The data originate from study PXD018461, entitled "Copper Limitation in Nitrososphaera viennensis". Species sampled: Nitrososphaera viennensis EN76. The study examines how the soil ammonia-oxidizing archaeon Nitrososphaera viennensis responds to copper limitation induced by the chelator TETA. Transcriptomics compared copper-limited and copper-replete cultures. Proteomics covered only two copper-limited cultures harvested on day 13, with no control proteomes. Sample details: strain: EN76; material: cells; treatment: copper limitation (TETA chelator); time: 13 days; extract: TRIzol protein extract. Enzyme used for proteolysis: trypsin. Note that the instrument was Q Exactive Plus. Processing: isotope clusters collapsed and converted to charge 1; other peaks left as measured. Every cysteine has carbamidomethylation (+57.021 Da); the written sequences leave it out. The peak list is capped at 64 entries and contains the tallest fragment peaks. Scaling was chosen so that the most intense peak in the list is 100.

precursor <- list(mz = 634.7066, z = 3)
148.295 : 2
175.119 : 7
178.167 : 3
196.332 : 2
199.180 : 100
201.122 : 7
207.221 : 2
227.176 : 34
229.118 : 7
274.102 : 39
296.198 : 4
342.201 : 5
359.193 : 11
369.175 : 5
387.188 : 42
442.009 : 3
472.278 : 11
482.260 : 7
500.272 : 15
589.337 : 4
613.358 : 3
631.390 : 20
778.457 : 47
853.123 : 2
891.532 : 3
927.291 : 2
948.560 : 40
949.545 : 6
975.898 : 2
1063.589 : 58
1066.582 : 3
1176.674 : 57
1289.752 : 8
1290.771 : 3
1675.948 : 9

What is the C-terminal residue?
Arginine (R).

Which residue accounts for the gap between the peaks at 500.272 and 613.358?
Subtraction gives 113.086, which matches the residue mass of leucine or isoleucine (L/I) (113.084).

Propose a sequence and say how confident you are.
ILSADIILDGIFGTGIKR (high)

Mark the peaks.
175.119 y1 | 199.180 a2 | 201.122 int LS | 227.176 b2 | 229.118 int DI | 274.102 int SAD | 296.198 b3-H2O | 342.201 int DII | 387.188 int LSAD | 472.278 a5 | 482.260 b5-H2O | 500.272 b5 | 613.358 b6 | 631.390 y6 | 778.457 y7 | 891.532 y8 | 948.560 y9 | 1063.589 y10 | 1176.674 y11 | 1289.752 y12 | 1675.948 y16

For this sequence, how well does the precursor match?
Using the theoretical m/z of 634.7068, one obtains an error of -0.3 ppm.

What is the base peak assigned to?
The ion a2 gives the peak at m/z 199.180; it corresponds to the first 2 residues (IL), charge 1+, minus CO.

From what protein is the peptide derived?
NAD(P)H-hydrate epimerase (nnrE, A0A060HGH1), residues 131 to 148.

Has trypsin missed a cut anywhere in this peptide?
Uncut after K17; total 1.